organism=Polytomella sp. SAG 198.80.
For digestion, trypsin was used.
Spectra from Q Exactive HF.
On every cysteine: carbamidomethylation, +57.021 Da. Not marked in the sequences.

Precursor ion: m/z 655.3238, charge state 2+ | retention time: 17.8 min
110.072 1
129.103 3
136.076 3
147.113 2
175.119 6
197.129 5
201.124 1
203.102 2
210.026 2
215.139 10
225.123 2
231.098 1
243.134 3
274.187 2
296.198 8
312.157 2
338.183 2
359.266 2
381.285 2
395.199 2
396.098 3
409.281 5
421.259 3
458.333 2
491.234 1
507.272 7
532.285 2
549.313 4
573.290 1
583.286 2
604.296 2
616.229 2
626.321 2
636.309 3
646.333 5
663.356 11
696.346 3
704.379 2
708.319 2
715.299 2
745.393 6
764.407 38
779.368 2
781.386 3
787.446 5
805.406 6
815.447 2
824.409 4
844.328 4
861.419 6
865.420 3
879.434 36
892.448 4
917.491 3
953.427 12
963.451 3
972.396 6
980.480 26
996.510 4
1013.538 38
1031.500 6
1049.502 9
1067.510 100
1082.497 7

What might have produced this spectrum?
1. ELSTDTNQFVR (prob. 0.99)

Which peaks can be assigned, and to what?
m/z 175.119: y1
m/z 201.124: internal LS
m/z 215.139: a2
m/z 225.123: b2-H2O
m/z 243.134: b2
m/z 274.187: y2
m/z 312.157: b3-H2O
m/z 421.259: y3
m/z 532.285: y4-NH3
m/z 549.313: y4
m/z 646.333: y5-NH3
m/z 663.356: y5
m/z 764.407: y6
m/z 861.419: y7-H2O
m/z 879.434: y7
m/z 963.451: y8-NH3
m/z 980.480: y8
m/z 1049.502: y9-H2O
m/z 1067.510: y9

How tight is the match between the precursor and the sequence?
A theoretical m/z of 655.3228 puts the error at +1.6 ppm.